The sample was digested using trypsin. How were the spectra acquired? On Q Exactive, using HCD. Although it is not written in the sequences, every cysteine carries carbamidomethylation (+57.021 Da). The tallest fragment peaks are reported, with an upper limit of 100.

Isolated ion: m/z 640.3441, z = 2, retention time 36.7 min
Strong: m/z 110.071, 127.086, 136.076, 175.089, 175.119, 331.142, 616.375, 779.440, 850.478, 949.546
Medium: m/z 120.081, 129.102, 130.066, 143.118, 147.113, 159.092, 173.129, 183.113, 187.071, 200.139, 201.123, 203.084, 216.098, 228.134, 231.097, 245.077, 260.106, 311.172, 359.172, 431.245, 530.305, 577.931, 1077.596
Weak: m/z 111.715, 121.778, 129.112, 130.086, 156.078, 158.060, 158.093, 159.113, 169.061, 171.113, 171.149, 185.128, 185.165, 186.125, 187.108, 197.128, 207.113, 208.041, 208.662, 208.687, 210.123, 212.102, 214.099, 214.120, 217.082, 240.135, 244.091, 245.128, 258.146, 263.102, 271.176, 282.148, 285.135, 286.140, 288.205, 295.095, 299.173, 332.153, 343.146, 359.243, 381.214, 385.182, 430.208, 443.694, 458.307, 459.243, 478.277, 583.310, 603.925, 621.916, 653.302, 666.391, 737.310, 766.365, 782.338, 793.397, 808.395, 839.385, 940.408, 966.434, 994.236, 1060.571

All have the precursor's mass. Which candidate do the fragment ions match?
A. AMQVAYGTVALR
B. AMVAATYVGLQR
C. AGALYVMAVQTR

The answer is A. b and y ions matched in the spectrum: 12 for A, 3 for B and 1 for C.

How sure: 99%
Peak annotations:
  129.112 imm. R
  136.076 imm. Y
  143.118 internal VA-CO
  158.093 y1-NH3
  171.113 internal VA
  173.129 internal TV-CO
  175.089 a2
  175.119 y1
  183.113 internal TV-H2O
  185.128 internal AL
  200.139 internal QV-CO
  201.123 internal TV
  203.084 b2
  228.134 internal QV
  240.135 internal GTV-H2O
  258.146 internal GTV
  260.106 internal MQ
  271.176 y2-NH3
  288.205 y2
  299.173 internal QVA
  331.142 b3
  359.172 internal MQV
  359.243 y3
  381.214 y7-H2O^2+
  430.208 b4
  458.307 y4
  530.305 y10-H2O^2+
  616.375 y6
  779.440 y7
  850.478 y8
  949.546 y9
  1060.571 y10-NH3
  1077.596 y10